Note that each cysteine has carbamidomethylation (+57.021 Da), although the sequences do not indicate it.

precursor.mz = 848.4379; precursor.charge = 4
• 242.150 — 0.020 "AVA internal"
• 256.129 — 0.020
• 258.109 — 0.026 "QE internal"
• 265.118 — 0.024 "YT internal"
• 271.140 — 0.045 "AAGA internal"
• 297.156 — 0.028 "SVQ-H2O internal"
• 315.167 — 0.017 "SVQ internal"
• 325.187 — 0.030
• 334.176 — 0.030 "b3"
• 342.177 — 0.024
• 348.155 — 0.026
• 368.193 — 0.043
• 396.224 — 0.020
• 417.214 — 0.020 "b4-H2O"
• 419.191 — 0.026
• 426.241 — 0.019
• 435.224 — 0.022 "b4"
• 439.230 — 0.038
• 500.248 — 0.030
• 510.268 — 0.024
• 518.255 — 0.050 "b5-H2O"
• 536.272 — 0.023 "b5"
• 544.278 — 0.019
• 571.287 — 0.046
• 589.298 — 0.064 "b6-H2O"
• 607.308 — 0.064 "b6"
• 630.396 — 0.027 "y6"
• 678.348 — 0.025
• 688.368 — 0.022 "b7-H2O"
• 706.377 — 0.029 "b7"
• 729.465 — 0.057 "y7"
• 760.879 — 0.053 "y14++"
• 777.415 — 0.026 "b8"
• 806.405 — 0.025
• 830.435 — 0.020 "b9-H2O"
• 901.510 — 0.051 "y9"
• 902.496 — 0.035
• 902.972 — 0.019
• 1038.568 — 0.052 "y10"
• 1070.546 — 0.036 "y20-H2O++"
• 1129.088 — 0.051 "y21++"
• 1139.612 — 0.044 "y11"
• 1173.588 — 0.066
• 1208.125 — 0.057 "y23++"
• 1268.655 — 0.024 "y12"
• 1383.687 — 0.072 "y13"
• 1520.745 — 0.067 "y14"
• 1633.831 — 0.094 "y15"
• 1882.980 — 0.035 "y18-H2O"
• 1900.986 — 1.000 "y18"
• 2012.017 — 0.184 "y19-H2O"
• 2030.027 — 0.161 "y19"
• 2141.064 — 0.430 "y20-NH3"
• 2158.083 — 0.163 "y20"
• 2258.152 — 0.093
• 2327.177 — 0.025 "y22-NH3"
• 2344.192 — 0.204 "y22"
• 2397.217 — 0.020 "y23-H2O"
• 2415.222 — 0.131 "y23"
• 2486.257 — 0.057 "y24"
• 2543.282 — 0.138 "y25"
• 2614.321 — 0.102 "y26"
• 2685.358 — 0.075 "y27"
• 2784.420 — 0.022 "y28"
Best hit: AVYTTAVAAGAASVQEPGLLHDETHGDVATAVIR (firm, 99%)
Mods: none
Chemical formula: C147H236N42O50
Theoretical neutral mass: 3389.7215 Da
Mass error: +0.3 ppm
Cleavages seen: 23 of 33
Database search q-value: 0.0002
Measured neutral mass: 3389.722 Da

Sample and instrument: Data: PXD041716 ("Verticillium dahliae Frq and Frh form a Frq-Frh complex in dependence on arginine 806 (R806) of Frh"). This one is from Verticillium dahliae JR2. Sample details: strain: JR2; material: mycelium; medium: simulated xylem medium; time: 2 days; extract: GFP pull-down eluate. The protease used was trypsin. For these measurements the instrument was Q Exactive HF. Where isotope peaks gave a fragment's charge, it was converted to its singly charged m/z.